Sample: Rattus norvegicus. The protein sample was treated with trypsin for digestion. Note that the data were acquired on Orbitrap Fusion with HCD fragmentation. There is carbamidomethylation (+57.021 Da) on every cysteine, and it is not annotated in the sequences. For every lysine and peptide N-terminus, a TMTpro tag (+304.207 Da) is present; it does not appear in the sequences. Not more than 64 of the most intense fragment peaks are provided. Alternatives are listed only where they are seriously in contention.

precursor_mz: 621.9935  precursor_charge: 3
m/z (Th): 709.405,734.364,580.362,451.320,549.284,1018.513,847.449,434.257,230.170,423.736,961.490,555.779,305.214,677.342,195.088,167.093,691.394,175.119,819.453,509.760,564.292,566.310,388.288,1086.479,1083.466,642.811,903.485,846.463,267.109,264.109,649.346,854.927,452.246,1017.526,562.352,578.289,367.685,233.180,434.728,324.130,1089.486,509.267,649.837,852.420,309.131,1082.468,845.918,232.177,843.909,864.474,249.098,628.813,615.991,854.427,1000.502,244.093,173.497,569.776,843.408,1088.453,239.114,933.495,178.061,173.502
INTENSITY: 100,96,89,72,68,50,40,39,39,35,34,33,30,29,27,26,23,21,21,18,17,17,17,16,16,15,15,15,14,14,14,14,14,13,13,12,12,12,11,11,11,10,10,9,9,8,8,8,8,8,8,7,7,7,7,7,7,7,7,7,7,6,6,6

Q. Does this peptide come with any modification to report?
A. No, none.

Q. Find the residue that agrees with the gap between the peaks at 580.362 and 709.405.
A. The difference is 129.043, which corresponds to glutamate (E), residue mass 129.043.

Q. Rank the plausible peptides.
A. EDQGLNGHEEK 99%

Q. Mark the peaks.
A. y3 709.405; b4 734.364; y2 580.362; y1 451.320; b2 549.284; b7 1018.513; b5 847.449; b1 434.257; y4^2 423.736; b6 961.490; tag ion 305.214; b3 677.342; int(GH) 195.088; int(GH-28) 167.093; y3-18 691.394; a5 819.453; b9^2 642.811; y5 903.485; y4 846.463; int(HE) 267.109; a3 649.346; y5^2 452.246; y6 1017.526; y2-18 562.352; b8^2 578.289; int(GHE) 324.130; y6^2 509.267; y9-17^2 649.837; int(NGH) 309.131; int(HE-18) 249.098; p-18^3 615.991; b7-18 1000.502; int(DQ) 244.093; b8-17^2 569.776; int(HE-28) 239.114; a6 933.495

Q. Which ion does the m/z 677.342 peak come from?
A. m/z 677.342 corresponds to b3, i.e. the first 3 residues (EDQ), charge 1+.